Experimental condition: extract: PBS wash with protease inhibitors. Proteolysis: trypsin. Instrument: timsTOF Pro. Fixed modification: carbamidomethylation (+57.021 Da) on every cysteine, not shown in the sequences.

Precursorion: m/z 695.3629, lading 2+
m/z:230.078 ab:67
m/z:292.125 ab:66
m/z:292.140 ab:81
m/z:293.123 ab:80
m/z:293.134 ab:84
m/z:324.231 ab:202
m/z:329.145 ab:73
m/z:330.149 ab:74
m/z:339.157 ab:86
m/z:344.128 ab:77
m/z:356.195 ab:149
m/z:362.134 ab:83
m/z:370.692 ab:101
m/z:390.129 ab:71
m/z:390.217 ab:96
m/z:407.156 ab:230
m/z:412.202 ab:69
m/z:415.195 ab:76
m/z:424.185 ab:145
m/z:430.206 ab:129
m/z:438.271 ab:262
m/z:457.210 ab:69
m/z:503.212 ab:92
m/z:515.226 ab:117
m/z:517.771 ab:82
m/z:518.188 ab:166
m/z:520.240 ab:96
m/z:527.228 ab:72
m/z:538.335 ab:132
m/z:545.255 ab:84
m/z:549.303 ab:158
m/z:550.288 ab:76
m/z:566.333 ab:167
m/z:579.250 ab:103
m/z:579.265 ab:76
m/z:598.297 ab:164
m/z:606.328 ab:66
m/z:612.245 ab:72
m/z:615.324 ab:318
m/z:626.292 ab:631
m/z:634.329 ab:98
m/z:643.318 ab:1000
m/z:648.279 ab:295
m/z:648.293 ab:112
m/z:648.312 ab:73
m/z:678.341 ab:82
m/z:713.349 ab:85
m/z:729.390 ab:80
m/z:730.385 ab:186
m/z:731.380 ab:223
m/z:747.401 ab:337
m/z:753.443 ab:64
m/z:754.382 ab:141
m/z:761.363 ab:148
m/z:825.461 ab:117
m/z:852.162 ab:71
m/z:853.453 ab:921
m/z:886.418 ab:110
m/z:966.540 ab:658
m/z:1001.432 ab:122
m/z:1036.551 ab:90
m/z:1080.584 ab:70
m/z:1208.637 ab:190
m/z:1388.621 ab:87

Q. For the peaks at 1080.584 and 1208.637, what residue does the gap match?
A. For a gap of 128.053, the match is glutamine (Q), with residue mass 128.059.

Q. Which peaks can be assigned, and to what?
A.
424.185 → y3 +NQY
747.401 → y6 +PIL
430.206 → b3 +KWD
643.318 → b5 +NV
370.692 → b6²⁺ +P
853.453 → b7 +I
966.540 → b8 +L
1080.584 → b9 +N
1208.637 → b10 +Q
407.156 → y3-NH3
520.240 → y4-NH3
730.385 → y6-NH3
412.202 → b3-H2O
527.228 → b4-NH3
626.292 → b5-NH3
615.324 → a5
825.461 → a7
230.078 → internal-DN
329.145 → internal-DNV
356.195 → internal-LNQ
438.271 → internal-PILN
515.226 → internal-WDNV

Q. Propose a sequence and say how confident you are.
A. KWDNVPILNQY (confidence 0.99)

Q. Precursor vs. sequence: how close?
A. We calculate m/z 695.3617, so the error is +1.7 ppm.

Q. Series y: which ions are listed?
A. y3 and y6.

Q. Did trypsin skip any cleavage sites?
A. 1 (after K1).